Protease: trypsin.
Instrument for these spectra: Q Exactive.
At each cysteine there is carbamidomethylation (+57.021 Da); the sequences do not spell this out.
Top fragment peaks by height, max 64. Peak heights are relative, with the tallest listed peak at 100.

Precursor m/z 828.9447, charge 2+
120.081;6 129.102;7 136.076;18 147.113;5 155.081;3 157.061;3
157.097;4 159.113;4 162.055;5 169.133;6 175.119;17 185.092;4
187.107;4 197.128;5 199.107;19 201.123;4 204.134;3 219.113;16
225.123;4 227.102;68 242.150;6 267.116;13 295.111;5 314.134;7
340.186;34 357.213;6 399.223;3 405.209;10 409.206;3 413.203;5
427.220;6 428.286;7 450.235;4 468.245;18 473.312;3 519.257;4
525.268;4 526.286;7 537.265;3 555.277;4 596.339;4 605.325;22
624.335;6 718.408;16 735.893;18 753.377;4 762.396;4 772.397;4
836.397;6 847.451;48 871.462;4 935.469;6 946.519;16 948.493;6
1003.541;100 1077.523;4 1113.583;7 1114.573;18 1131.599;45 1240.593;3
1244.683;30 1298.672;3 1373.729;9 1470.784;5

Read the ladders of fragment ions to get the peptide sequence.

The precursor at m/z 828.9447 with charge 2+ has a neutral mass of 1655.875 Da.

y-ion ladder, read starting at the C-terminus, from H2O plus a proton (19.018):
y1 175.119: +156.101 = R
y3 405.209: +230.090 = a gap consistent with E + T, or M + V
y5 605.325: +200.116 = a gap consistent with L/I + S, or T + V
y6 718.408: +113.083 = L/I
y7 847.451: +129.043 = E
y8 946.519: +99.068 = V
y9 1003.541: +57.022 = G
y10 1131.599: +128.058 = Q
y11 1244.683: +113.084 = L/I
y12 1373.729: +129.046 = E
y13 1470.784: +97.055 = P
Delta (MH+ - last y): 186.10 = a gap consistent with W, or S + V

b series, read from the N-terminus, beginning at a proton (1.007):
b2 187.107: +186.100 = a gap consistent with S + V
b4 413.203: +226.096 = a gap consistent with E + P
b5 526.286: +113.083 = L/I

Result: (186.100 Da)PELQGVEL(200.116 Da)(230.090 Da)R, incomplete where a mass is shown. L stands for leucine or isoleucine, which have the same mass.

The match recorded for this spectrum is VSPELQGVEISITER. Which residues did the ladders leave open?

186.100: VS, 186.100 by calculation
200.116: SI, 200.116 by calculation
230.090: TE, 230.090 by calculation
The whole peptide comes to 1655.873 Da, against 1655.875 measured.

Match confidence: high
Labelled peaks: y9 (1003.541) | int. PE (227.102) | y7 (847.451) | y10 (1131.599) | int. PEL (340.186) | y11 (1244.683) | y5 (605.325) | int. PE-CO (199.107) | int. PELQ (468.245) | y10-NH3 (1114.573) | y13++ (735.893) | y1 (175.119) | y6 (718.408) | y8 (946.519) | y3 (405.209) | y12 (1373.729) | int. GV-CO (129.102) | b5 (526.286) | int. SPE (314.134) | y10-H2O (1113.583) | int. PELQGV (624.335) | int. LQ (242.150) | int. SPEL (427.220) | y13 (1470.784) | b4 (413.203) | int. PELQG (525.268) | b2 (187.107) | int. GV (157.097) | a2 (159.113) | int. SP (185.092) | int. IS (201.123) | int. GVEI (399.223)